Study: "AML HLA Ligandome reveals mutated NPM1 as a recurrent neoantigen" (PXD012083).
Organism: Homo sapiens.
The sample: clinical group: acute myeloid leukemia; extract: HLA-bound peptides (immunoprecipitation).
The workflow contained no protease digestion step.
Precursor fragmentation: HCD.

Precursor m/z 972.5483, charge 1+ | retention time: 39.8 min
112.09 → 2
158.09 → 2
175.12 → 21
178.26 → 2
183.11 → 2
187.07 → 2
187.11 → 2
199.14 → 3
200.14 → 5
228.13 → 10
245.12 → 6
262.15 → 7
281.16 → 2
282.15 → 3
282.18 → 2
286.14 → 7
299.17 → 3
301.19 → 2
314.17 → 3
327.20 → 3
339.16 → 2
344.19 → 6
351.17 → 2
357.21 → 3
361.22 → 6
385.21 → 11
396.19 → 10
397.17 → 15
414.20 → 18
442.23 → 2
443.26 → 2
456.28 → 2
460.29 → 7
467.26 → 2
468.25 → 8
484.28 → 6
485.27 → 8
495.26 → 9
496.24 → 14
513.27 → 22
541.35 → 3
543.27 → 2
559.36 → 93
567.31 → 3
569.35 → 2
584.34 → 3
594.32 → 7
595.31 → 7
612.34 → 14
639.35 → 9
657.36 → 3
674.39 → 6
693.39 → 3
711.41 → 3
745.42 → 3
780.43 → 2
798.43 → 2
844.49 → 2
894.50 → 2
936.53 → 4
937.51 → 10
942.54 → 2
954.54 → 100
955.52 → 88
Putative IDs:
#1 QVADVVVSR: 0.99
Mods: none
Precursor mass error: +1.1 ppm
Share of listed intensity explained: 85%
Cleavages seen: 8 of 8
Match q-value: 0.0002
Organism: Homo sapiens
Neutral mass: 971.541 Da
Fragment annotation: 112.09 [imm. R-NH3]; 175.12 [y1]; 187.07 [internal AD]; 187.11 [internal VS]; 199.14 [internal VV]; 200.14 [a2]; 228.13 [b2]; 262.15 [y2]; 286.14 [internal VAD]; 299.17 [b3]; 314.17 [internal DVV]; 361.22 [y3]; 385.21 [internal VADV]; 396.19 [b4-H2O]; 397.17 [b4-NH3]; 414.20 [b4]; 443.26 [y4-NH3]; 460.29 [y4]; 485.27 [a5]; 495.26 [b5-H2O]; 496.24 [b5-NH3]; 513.27 [b5]; 559.36 [y5]; 584.34 [a6]; 594.32 [b6-H2O]; 595.31 [b6-NH3]; 612.34 [b6]; 657.36 [y6-NH3]; 674.39 [y6]; 693.39 [b7-H2O]; 711.41 [b7]; 745.42 [y7]; 780.43 [b8-H2O]; 798.43 [b8]; 844.49 [y8]; 954.54 [parent-H2O]; 955.52 [parent-NH3]